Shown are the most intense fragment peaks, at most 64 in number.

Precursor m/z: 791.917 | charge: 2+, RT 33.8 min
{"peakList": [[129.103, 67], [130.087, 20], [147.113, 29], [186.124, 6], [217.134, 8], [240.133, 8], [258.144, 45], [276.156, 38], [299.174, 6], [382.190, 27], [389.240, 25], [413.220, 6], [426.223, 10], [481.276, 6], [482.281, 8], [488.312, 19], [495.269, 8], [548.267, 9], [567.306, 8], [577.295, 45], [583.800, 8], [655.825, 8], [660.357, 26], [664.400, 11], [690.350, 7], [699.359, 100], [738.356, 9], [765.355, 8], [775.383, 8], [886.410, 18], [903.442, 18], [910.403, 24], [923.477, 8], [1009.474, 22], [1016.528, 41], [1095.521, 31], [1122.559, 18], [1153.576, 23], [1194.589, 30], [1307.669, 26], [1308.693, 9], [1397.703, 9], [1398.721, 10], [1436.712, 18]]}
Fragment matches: 147.113 y1; 276.156 y2; 389.240 y3; 488.312 y4; 660.357 y6; 775.383 y7; 903.442 y8; 1016.528 y9; 1153.576 y10; 577.295 y10^2; 1397.703 y12; 699.359 y12^2; 186.124 b2; 567.306 b5; 923.477 b8; 1095.521 b10; 548.267 b10^2; 1194.589 b11; 1307.669 b12; 1436.712 b13; 129.103 y1-H2O; 130.087 y1-NH3; 258.144 y2-H2O; 886.410 y8-NH3; 690.350 y12-H2O^2; 413.220 b4-NH3; 382.190 internal PFH; 495.269 internal PFHL; 738.356 internal PFHLQD
ID: GKPFHLQDGDVIEK (almost certain)
PTMs: none | Elemental formula: C71H111N19O22 | Theoretical neutral mass: 1581.8151 Da | Intensity explained: 82% | Protein: DNA-directed RNA polymerase subunit beta' (rpoC, Q57CP9) | Protein positions: 1188-1201 | Species: Brucella abortus | Observed mass: 1581.819 Da | Order not fixed by the main ion series: G1-K2, P3-F4, G9-D10

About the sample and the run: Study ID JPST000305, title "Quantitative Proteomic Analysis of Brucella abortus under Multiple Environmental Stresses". Sampled organism(s): Brucella abortus. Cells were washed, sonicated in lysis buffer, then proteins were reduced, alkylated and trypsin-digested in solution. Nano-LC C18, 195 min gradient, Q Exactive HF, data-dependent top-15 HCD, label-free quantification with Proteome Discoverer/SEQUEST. Conditions of this sample: strain: 104-M; material: cells. The digesting enzyme was trypsin.